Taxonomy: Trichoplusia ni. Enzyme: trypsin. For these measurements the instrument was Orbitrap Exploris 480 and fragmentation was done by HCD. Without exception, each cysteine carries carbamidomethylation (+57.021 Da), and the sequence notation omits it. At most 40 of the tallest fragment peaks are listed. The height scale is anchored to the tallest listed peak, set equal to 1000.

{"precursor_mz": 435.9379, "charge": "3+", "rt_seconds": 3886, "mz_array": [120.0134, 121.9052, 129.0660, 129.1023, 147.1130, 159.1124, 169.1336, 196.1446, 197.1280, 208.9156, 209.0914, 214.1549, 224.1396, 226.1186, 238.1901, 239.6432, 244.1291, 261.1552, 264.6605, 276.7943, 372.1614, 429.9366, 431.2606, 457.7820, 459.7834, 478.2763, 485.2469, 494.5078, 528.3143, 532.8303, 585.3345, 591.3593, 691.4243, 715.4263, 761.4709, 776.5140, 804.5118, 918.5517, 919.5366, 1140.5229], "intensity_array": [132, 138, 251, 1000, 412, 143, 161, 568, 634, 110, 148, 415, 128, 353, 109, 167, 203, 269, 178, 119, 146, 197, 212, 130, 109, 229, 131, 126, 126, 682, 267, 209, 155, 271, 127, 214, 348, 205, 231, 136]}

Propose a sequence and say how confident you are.
QIPRLLGPGLNK
Estimated probability: 0.95
Could also be: QIPRILGPGLNK (0.05)
Leucine and isoleucine cannot be told apart here.

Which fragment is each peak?
129.1023 -> y1-H2O, 147.1130 -> y1, 214.1549 -> a2, 224.1396 -> b2-H2O, 239.6432 -> b4-NH3(2+), 244.1291 -> y2-NH3, 261.1552 -> y2, 264.6605 -> y5(2+), 429.9366 -> precursor-H2O(3+), 431.2606 -> y4, 457.7820 -> b9-H2O(2+), 478.2763 -> b4-NH3, 528.3143 -> y5, 532.8303 -> y10(2+), 585.3345 -> y6, 591.3593 -> b5-NH3, 761.4709 -> b7-NH3

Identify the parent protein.
Large ribosomal subunit protein uL1 (LOC113492909, A0A7E5VDT0), residues 119 to 130.

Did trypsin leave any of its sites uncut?
Count: 1. Location: after R4.